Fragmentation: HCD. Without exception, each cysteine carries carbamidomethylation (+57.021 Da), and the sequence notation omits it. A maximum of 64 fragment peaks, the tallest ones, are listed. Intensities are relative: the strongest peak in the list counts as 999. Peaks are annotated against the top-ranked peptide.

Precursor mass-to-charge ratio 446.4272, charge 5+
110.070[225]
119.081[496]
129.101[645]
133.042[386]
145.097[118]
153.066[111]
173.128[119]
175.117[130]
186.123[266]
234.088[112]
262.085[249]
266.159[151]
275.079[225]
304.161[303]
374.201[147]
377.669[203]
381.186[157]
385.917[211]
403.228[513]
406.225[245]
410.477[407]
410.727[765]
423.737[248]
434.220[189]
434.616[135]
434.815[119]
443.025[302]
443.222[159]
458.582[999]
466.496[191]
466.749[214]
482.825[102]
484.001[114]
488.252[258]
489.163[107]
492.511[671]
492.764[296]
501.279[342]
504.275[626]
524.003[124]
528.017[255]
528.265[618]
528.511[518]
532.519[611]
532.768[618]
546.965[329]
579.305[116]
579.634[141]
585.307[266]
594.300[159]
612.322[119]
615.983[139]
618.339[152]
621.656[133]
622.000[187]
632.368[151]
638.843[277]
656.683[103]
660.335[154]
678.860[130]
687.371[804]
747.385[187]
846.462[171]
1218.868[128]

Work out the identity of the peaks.
m/z 175.12: y1
m/z 304.16: y2
m/z 403.23: y3
m/z 504.28: y4
m/z 632.37: y5
m/z 374.20: y6 2+
m/z 846.46: y7
m/z 423.74: y7 2+
m/z 638.84: y11 2+
m/z 687.37: y12 2+
m/z 458.58: y12 3+
m/z 501.28: y13 3+
m/z 546.97: y14 3+
m/z 585.31: y15 3+
m/z 262.09: b2
m/z 678.86: y12-NH3 2+
m/z 234.09: a2
m/z 443.03: precursor-NH3 5+
m/z 381.19: int(DHK)
m/z 110.07: immonium H
m/z 133.04: immonium C(cam)
m/z 443.22: precursor-NH3 5+ M+1

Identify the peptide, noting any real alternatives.
TCNVDHKPSNTKVDKTVER, 99%